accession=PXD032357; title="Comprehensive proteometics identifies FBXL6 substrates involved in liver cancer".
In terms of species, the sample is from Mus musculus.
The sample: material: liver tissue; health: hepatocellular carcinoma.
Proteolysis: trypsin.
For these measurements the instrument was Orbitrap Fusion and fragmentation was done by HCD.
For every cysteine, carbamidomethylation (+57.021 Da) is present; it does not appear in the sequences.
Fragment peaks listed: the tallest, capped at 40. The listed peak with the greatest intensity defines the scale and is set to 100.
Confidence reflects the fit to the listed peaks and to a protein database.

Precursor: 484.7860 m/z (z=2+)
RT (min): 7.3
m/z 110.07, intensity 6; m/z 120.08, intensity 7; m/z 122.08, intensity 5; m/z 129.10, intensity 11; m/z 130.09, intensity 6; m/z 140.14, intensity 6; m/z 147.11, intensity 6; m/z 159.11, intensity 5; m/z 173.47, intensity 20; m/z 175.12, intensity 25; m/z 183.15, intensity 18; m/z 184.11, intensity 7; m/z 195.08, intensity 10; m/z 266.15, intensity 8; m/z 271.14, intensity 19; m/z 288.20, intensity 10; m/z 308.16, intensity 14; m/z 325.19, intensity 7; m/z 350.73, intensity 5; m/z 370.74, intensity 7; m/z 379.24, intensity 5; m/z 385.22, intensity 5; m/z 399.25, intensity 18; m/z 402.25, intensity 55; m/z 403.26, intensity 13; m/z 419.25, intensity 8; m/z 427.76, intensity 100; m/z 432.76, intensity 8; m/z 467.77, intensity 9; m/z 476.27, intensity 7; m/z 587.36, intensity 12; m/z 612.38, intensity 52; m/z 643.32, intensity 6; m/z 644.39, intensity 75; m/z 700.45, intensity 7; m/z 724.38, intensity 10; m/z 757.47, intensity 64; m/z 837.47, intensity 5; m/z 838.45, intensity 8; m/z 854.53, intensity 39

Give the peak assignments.
mz,ion
175.12,y1+ +R
288.20,y2+ +L
402.25,y3+ +N
644.39,y4+ +K[+114.0429]
757.47,y5+ +L
379.24,y5++
854.53,y6+ +P
427.76,y6++
325.19,b3+ +NPL
385.22,y3-NH3+
419.25,y6-NH3++
195.08,b2-NH3+
308.16,b3-NH3+
184.11,a2+
476.27,precursor-NH3++

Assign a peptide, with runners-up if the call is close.
NPLK[+114.0429]NLR
Est. probability: 99%